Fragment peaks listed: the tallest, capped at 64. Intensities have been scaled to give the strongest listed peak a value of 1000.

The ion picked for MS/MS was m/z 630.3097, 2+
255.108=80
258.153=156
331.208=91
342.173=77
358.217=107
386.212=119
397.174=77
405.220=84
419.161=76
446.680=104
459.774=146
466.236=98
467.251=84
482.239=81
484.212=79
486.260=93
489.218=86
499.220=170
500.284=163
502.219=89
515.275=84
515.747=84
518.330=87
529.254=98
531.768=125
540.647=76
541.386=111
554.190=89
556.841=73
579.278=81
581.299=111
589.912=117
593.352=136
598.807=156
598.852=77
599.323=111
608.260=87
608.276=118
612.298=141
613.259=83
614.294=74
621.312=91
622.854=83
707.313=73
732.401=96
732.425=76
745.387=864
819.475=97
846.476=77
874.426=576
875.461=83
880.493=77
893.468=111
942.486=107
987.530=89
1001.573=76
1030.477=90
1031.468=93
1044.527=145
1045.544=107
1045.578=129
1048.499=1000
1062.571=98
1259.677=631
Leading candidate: (+57.02)-ASGIEPTESSPK (25%)
Observed mass: 1258.605 Da
Interpreted peaks:
* 745.387 = y(7)
* 874.426 = y(8)
* 1044.527 = y(10)
* 612.298 = b(6)
* 529.254 = y(5)-H2O
* 255.108 = b(3)-H2O
* 621.312 = prec-H2O(2+)

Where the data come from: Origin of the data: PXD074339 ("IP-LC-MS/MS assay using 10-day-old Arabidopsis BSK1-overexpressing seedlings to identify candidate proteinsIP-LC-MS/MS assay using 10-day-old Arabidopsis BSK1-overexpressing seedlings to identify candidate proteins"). Sample: Arabidopsis thaliana. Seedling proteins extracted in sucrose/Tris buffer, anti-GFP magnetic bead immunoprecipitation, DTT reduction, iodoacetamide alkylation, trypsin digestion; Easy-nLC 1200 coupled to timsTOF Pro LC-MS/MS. Recorded for this sample: material: seedlings; time: 10 days; extract: anti-GFP immunoprecipitation. The digesting enzyme was trypsin. MS2 spectra: CID, acquired on timsTOF Pro.